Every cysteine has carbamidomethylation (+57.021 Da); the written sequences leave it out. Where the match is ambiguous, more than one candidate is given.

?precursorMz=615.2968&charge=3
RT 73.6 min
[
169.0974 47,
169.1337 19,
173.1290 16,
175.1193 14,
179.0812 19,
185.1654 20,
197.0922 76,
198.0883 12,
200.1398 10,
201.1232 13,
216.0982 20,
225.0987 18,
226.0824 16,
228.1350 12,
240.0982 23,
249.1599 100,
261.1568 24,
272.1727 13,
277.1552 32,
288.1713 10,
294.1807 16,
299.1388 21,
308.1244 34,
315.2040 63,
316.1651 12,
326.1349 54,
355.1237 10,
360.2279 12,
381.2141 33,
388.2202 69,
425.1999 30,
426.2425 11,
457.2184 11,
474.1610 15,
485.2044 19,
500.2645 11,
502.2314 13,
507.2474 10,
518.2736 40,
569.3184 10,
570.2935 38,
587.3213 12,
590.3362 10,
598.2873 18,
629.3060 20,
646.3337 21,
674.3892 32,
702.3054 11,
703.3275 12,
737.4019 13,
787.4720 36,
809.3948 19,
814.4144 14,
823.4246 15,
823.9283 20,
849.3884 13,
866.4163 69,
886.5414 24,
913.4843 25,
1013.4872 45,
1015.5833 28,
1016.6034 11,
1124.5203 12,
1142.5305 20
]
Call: YLVT[Dehydrated]NEEFGYQHSFK
How sure: tentative
Alternative assignments: YLVTNE[Dehydrated]EFGYQHSFK, speculative; YLVTNEE[Dehydrated]FGYQHSFK, speculative
Fragment matches (top candidate): 249.1599 a2 | 277.1552 b2 | 294.1807 y2 | 381.2141 y3 | 425.1999 y7-NH3(2+) | 500.2645 y4-H2O | 507.2474 y8(2+) | 518.2736 y4 | 629.3060 y5-NH3 | 646.3337 y5 | 809.3948 y6 | 849.3884 b14(2+) | 866.4163 y7 | 1013.4872 y8 | 1124.5203 y9-H2O | 1142.5305 y9

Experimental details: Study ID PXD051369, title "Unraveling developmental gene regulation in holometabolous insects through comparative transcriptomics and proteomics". The material is from Bombyx mori. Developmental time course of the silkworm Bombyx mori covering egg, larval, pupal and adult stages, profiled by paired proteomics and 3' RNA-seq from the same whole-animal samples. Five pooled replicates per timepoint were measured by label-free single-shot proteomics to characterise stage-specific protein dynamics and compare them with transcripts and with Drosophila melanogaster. Digest: trypsin. MS2 spectra: HCD, acquired on Orbitrap Exploris 480.